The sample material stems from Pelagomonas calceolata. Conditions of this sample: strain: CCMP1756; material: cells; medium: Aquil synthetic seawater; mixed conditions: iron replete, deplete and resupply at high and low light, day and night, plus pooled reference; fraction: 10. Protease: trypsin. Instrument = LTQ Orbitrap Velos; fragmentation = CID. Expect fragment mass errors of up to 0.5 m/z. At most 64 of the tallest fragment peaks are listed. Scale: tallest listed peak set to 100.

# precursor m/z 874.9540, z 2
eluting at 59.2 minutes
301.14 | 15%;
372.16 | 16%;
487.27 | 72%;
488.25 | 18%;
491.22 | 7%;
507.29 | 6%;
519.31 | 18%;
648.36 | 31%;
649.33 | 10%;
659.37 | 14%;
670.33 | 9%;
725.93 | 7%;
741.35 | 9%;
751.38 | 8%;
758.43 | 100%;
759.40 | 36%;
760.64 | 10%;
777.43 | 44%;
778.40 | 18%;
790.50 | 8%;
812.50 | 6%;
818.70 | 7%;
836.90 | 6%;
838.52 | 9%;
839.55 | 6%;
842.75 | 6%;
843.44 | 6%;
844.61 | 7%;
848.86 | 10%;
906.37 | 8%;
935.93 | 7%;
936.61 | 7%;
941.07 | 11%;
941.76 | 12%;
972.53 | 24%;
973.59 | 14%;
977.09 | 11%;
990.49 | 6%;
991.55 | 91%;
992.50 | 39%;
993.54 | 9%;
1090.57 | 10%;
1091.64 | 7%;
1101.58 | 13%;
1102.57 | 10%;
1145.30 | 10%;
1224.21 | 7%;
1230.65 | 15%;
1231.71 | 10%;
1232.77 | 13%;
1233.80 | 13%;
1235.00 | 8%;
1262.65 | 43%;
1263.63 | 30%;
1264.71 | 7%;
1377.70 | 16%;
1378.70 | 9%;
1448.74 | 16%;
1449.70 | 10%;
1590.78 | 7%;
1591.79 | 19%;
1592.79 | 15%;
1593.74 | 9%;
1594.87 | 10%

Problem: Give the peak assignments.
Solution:
301.14	b1
372.16	b2
487.27	y5
488.25	y5+i
491.22	a3
519.31	b3
648.36	b4
649.33	b4+i
659.37	y7
741.35	y8-17
758.43	y8
759.40	y8+i
777.43	b5
778.40	b5+i
972.53	y10
973.59	y10+i
991.55	b7
992.50	b7+i
1090.57	b8
1091.64	b8+i
1101.58	y11
1102.57	y11+i
1230.65	y12
1231.71	y12+i
1262.65	b10
1263.63	b10+i
1377.70	y13
1378.70	y13+i
1448.74	y14
1449.70	y14+i

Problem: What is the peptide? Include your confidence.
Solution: [+229.1629]-AAFEEVDVGDVAAAR (0.99)

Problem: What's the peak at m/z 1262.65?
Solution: m/z 1262.65 is b10: the first 10 residues (AAFEEVDVGD), charge 1+.

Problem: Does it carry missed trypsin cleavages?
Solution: It has none.

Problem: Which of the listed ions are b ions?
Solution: b1, b2, b3, b4, b5, b7, b8 and b10.